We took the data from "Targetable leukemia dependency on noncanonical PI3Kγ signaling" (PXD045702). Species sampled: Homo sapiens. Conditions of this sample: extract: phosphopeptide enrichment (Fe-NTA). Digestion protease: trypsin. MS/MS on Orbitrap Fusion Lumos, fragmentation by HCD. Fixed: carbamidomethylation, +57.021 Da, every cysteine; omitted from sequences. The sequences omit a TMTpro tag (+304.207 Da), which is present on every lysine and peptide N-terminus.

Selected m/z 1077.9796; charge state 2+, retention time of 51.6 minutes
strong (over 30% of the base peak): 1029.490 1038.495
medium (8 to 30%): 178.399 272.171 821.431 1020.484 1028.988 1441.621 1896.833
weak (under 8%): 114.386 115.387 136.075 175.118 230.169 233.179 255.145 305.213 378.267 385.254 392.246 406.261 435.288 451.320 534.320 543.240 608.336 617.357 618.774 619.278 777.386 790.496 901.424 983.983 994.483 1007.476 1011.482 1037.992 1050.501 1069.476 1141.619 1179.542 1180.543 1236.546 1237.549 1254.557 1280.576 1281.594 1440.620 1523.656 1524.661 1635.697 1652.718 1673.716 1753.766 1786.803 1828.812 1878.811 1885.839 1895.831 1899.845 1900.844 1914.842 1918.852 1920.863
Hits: {"TQT[Phospho]CTEGGDYCLIPR": 0.99}
Modified residues: phosphorylation on T3 | Molecular formula: C80[13C]7H141N22[15N]2O33PS2 | Theoretical neutral mass: 2153.9447 Da | Matched intensity: 27% | Bonds covered: 9 of 14 | Protein match: Rho GTPase-activating protein 30 (ARHGAP30, Q7Z6I6) | Taxon: Homo sapiens | Residues whose order the peaks leave open: C4-T5, G7-D9, Y10-L12
Annotated peaks:
imm(Y)	136.075
y1	175.118
y2-NH3	255.145
y2	272.171
tag ion	305.213
a1	378.267
y3	385.254
b1	406.261
b2	534.320
b3-H3PO4	617.357
b4-H3PO4	777.386
y6	821.431
b6-H3PO4	1007.476
parent-H3PO4^2	1028.988
y9	1050.501
y10	1179.542
y10 iso1	1180.543
b9-H3PO4	1236.546
b9-H3PO4 iso1	1237.549
y12	1440.620
y13-H3PO4	1523.656